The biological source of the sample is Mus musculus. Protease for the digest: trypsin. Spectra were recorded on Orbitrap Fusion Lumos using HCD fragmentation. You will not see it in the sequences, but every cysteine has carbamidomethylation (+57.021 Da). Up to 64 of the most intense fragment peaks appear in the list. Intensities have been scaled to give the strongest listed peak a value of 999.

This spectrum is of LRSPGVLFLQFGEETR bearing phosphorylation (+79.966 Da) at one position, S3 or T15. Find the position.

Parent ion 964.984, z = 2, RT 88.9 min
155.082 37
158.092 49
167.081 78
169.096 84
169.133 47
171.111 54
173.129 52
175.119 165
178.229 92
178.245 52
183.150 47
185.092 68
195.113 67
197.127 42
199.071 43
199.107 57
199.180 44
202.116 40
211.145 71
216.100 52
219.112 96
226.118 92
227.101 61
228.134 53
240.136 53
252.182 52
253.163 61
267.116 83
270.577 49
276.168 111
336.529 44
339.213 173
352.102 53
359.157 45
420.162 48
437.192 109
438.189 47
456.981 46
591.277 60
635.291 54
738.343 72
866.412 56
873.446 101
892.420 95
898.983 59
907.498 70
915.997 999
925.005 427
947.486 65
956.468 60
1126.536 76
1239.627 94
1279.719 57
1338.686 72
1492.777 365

S3 fits y2 at 276.168, b3 at 437.192 and y13 at 1492.777; the alternative, T15, fails to. It sits on S3: LRS[Phospho]PGVLFLQFGEETR.

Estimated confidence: almost certain, 99%
Identified fragments:
155.082  internal-PG
158.092  y1-NH3
175.119  y1
252.182  b2-H2O
253.163  b2-NH3
276.168  y2
339.213  b3-H3PO4
420.162  b3-NH3
437.192  b3
591.277  b5
738.343  y6
866.412  y7
915.997  prec-H3PO4 2+
956.468  prec-NH3 2+
1126.536  y9
1239.627  y10
1338.686  b11
1492.777  y13